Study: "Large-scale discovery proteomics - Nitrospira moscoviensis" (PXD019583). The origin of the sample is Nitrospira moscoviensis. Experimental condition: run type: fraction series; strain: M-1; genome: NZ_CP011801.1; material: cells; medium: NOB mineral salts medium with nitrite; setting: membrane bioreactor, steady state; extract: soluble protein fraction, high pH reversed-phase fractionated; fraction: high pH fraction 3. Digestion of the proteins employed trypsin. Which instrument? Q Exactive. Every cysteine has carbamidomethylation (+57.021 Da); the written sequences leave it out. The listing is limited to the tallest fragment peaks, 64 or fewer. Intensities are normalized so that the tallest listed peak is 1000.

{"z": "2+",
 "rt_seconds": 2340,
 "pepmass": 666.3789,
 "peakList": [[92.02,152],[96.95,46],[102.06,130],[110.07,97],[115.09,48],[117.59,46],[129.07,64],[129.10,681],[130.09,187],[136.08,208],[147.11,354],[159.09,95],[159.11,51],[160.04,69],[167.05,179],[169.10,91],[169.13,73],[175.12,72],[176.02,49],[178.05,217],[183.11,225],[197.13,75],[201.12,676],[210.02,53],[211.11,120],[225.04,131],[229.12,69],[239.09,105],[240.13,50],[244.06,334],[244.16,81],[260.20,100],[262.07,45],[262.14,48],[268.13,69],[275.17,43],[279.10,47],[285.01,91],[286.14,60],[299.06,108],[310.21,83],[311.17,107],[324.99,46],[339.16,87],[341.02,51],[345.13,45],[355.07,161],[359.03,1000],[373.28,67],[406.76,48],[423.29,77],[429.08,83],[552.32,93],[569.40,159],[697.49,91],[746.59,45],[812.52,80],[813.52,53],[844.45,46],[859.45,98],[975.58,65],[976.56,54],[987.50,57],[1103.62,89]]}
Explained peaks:
mz,ion
102.06,a1
129.10,y1-H2O
130.09,y1-NH3
136.08,imm(Y)
147.11,y1
201.12,a2
211.11,b2-H2O
229.12,b2
260.20,y2
268.13,b3-H2O
286.14,b3
310.21,internal PVL
339.16,b4-H2O
373.28,y3
406.76,y7(2+)
423.29,internal PVLL
552.32,y10(2+)
569.40,y5
697.49,y6
812.52,y7
975.58,y8
1103.62,y10
Proposed peptide: EVGAYDKPVLLK
Confidence in the match: confident, 99%
Modified residues: none
Chemical formula: C62H102N14O18
Calculated monoisotopic mass: 1330.7497 Da
Precursor mass error: -4.8 ppm
Share of listed intensity explained: 44%
Bond coverage: 9 of 11
Protein match: Phospho-2-dehydro-3-deoxyheptonate aldolase (aroF, A0A0K2G860)
Precursor neutral mass: 1330.743 Da
Residues the ladder does not order: E1-V2, P8-V9